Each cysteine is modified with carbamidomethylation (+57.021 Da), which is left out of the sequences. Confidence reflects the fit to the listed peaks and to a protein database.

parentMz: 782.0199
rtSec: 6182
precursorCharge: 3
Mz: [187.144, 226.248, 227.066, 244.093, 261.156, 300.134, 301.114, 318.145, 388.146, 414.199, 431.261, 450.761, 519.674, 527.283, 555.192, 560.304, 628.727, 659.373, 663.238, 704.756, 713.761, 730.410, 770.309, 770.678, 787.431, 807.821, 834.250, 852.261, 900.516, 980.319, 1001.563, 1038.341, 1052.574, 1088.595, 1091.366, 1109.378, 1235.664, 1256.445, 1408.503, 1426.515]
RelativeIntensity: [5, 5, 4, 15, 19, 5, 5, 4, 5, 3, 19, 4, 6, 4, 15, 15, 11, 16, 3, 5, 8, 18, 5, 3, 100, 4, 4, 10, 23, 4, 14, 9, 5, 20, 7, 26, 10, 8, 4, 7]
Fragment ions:
m/z 261.156: y2 +NK
m/z 431.261: y4 +GI
m/z 560.304: y5 +E
m/z 659.373: y6 +V
m/z 730.410: y7 +A
m/z 787.431: y8 +G
m/z 900.516: y9 +I
m/z 450.761: y9 2+
m/z 1001.563: y10 +T
m/z 1088.595: y11 +S
m/z 1235.664: y12 +F
m/z 244.093: b2 +DQ
m/z 301.114: b3 +G
m/z 388.146: b4 +S
m/z 852.261: b8
m/z 1038.341: b9 +W
m/z 1109.378: b10 +A
m/z 1256.445: b11 +F
m/z 227.066: b2-NH3
m/z 834.250: b8-H2O
m/z 1091.366: b10-H2O
m/z 1426.515: b13-H2O
m/z 414.199: internal EGIN
Match: DQGSCGSCWAFSTIGAVEGINK 0.99
Precursor error: +5.1 ppm
Precursor neutral mass: 2343.038 Da

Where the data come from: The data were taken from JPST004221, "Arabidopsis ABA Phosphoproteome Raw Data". Material from Arabidopsis thaliana was analysed. Sample conditions: strain: Col-0; genotype: wild type; material: root; treatment: abscisic acid (ABA); dose: 50 µM; time: 0 min; extract: phosphopeptide enrichment (HAMMOC). Protein cleavage by trypsin. Mass spectrometer: Q Exactive. Fragmentation method: HCD.